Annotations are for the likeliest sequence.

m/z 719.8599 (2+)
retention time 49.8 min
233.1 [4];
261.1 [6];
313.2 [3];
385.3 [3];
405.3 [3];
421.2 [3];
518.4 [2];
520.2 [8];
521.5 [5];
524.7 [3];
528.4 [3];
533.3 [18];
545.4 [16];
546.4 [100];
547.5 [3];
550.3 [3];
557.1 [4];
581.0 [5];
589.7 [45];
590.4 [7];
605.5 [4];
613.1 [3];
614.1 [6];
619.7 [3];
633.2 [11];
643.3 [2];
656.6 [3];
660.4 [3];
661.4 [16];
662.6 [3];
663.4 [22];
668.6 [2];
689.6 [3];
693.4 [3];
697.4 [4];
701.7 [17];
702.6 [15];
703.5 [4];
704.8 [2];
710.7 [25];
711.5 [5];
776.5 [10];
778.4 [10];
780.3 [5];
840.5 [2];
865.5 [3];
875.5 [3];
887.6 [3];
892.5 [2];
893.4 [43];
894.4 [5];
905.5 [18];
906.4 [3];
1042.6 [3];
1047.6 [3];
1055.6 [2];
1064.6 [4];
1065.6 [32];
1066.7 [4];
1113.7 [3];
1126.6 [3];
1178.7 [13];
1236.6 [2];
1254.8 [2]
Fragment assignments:
261.1 b2
313.2 y2
528.4 y4-H2O
533.3 y8 2+
546.4 y4
547.5 y4 M+1
589.7 y9 2+
661.4 y5
662.6 y5 M+1
663.4 b5
710.7 prec-H2O 2+
776.5 y6
778.4 b6
875.5 b7-H2O
887.6 y7-H2O
893.4 b7
894.4 b7 M+1
905.5 y7
906.4 y7 M+1
1047.6 y8-H2O
1065.6 y8
1066.7 y8 M+1
1126.6 b9
1178.7 y9
1236.6 b10-H2O
1254.8 b10
Sequence: IFIC[Carbamidomethyl]EDDPK[Label:13C(6)15N(2)]QR[Label:13C(6)15N(4)]
Reliability: 0.99
Molecular formula: C49[13C]12H97N11[15N]6O20S; Error: +0.8 ppm; Backbone bonds with an ion: 8 of 10; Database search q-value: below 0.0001; Measured neutral mass: 1437.705 Da

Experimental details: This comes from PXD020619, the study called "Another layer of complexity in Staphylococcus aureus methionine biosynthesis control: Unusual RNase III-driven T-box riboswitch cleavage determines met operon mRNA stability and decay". Biological source: Staphylococcus aureus subsp. aureus str. Newman. Digestion protease: trypsin. The technique used to fragment the peptides was CID. The fragment scans are low resolution (about ±0.5 m/z).